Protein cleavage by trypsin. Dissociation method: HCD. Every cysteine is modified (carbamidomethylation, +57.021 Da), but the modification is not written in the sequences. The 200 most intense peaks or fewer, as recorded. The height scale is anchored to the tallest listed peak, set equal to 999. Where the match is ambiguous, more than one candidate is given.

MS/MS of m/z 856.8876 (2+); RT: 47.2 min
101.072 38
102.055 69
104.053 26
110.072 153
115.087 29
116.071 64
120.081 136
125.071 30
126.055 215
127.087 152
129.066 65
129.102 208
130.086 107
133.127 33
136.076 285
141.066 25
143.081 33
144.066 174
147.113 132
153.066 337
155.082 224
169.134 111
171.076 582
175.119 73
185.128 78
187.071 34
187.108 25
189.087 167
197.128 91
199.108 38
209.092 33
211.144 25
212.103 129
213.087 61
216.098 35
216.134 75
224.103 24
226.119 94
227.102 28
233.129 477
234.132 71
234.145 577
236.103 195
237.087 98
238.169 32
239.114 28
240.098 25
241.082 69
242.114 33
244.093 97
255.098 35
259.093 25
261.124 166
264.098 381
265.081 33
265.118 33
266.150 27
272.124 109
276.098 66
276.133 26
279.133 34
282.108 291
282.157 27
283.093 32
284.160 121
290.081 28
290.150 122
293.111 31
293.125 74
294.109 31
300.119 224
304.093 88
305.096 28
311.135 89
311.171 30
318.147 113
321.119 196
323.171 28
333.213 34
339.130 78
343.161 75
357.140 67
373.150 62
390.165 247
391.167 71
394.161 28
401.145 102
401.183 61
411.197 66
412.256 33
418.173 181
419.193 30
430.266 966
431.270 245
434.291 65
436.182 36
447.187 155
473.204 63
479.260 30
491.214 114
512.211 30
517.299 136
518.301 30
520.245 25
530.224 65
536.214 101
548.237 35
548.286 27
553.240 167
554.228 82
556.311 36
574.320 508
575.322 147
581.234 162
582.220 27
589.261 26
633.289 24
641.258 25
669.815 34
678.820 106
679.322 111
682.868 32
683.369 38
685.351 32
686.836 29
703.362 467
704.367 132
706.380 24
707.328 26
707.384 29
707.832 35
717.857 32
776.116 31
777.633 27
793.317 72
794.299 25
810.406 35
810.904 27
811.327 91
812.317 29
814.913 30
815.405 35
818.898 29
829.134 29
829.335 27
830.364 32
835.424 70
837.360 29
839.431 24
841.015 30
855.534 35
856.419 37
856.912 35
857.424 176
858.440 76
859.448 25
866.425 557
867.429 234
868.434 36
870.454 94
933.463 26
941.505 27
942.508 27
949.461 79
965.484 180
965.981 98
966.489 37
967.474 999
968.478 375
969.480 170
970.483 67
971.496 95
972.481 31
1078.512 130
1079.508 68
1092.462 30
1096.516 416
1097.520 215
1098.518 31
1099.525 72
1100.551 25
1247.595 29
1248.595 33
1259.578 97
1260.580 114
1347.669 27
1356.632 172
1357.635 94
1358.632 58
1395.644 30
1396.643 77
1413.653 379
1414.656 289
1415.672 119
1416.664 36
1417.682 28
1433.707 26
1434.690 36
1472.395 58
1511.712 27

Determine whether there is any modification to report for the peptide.
Yes. Present: acetylation on the N-terminus.

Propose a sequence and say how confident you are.
(+42.01)-EQGPYETYEGSPVSK
Match confidence: very high
Other candidates: none found

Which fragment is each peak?
101.072 (imm(Q)) | 102.055 (imm(E)) | 127.087 (int(GP-CO)) | 129.102 (y1-H2O) | 130.086 (y1-NH3) | 136.076 (imm(Y)) | 144.066 (a1) | 147.113 (y1) | 155.082 (int(GP)) | 169.134 (int(PV-CO)) | 187.071 (int(EG)) | 187.108 (int(VS)) | 197.128 (int(PV)) | 216.134 (y2-H2O) | 224.103 (int(GSP-H2O)) | 233.129 (int(PY-CO)) | 234.132 (int(PY-CO) isotope) | 234.145 (y2) | 242.114 (int(GSP)) | 261.124 (int(PY)) | 265.118 (int(TY)) | 266.150 (int(SPV-H2O)) | 272.124 (a2) | 282.108 (b2-H2O) | 283.093 (b2-NH3) | 284.160 (int(SPV)) | 293.111 (int(YE)) | 300.119 (b2) | 318.147 (int(GPY)) | 333.213 (y3) | 339.130 (b3-H2O) | 357.140 (b3) | 390.165 (int(PYE)) | 391.167 (int(PYE) isotope) | 394.161 (int(YET)) | 412.256 (y4-H2O) | 430.266 (y4) | 431.270 (y4 isotope) | 436.182 (b4-H2O) | 447.187 (int(GPYE)) | 491.214 (int(PYET)) | 517.299 (y5) | 518.301 (y5 isotope) | 556.311 (y6-H2O) | 574.320 (y6) | 575.322 (y6 isotope) | 669.815 (y12-H2O^2+) | 678.820 (y12^2+) | 679.322 (y12^2+ isotope) | 685.351 (y7-H2O) | 703.362 (y7) | 704.367 (y7 isotope) | 707.328 (y13^2+) | 707.832 (y13^2+ isotope) | 829.335 (b7-H2O) | 866.425 (y8) | 867.429 (y8 isotope) | 868.434 (y8 2nd isotope) | 949.461 (y9-H2O) | 967.474 (y9) | 968.478 (y9 isotope) | 969.480 (y9 2nd isotope) | 970.483 (y9 3rd isotope) | 1078.512 (y10-H2O) | 1079.508 (y10-H2O isotope) | 1096.516 (y10) | 1097.520 (y10 isotope) | 1098.518 (y10 2nd isotope) | 1259.578 (y11) | 1260.580 (y11 isotope) | 1356.632 (y12) | 1357.635 (y12 isotope) | 1358.632 (y12 2nd isotope) | 1395.644 (y13-H2O) | 1413.653 (y13) | 1414.656 (y13 isotope) | 1415.672 (y13 2nd isotope) | 1416.664 (y13 3rd isotope)

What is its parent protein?
Ribonucleoside-diphosphate reductase large subunit (RRM1, P23921), residues 549 to 563.

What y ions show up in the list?
y1, y2, y3, y4, y5, y6, y7, y8, y9, y10, y11, y12 and y13.

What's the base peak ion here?
The ion y9 accounts for m/z 967.474: the last 9 residues (TYEGSPVSK), charge 1+.

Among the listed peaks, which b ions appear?
b2 and b3.